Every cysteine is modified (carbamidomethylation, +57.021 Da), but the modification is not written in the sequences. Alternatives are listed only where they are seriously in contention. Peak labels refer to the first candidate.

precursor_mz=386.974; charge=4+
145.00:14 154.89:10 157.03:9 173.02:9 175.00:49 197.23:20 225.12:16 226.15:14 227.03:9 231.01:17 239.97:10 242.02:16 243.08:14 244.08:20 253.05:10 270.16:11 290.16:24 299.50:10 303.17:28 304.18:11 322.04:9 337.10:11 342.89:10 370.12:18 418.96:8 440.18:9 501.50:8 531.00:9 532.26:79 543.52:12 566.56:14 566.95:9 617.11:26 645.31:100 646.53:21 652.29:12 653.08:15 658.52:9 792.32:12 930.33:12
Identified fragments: 157.03 y1-H2O or b3^2+ | 175.00 y1 | 225.12 b2-NH3 | 242.02 b2 | 299.50 b6^2+ | 303.17 y2 | 531.00 y8^2+ | 566.56 y9^2+ | 617.11 y10^2+ | 652.29 y11^2+
Assignment: IKATAIRTEEEKR - 0.99
Modifications: none; Molecular formula: C65H117N21O22; Calculated monoisotopic mass: 1543.8682 Da; Intensity explained: 26%; Backbone bonds with an ion: 7 of 12; Protein: Merlin (NF2, P35240); Residues: 412-424; Precursor neutral mass: 1543.867 Da

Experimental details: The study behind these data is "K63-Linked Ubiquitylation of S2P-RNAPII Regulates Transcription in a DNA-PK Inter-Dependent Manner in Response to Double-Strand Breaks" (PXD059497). Sampled organism(s): Homo sapiens. Conditions of this sample: strain: U2OS; material: cell lysate immunoprecipitate; treatment: neocarzinostatin; time: 2 h; antibody: S2P-RNAPII; extract: immunoprecipitation, on-bead digestion. The proteins underwent trypsin digestion. Fragmentation by HCD; spectra measured on Orbitrap Fusion Lumos. Fragment tolerance: 0.5 m/z.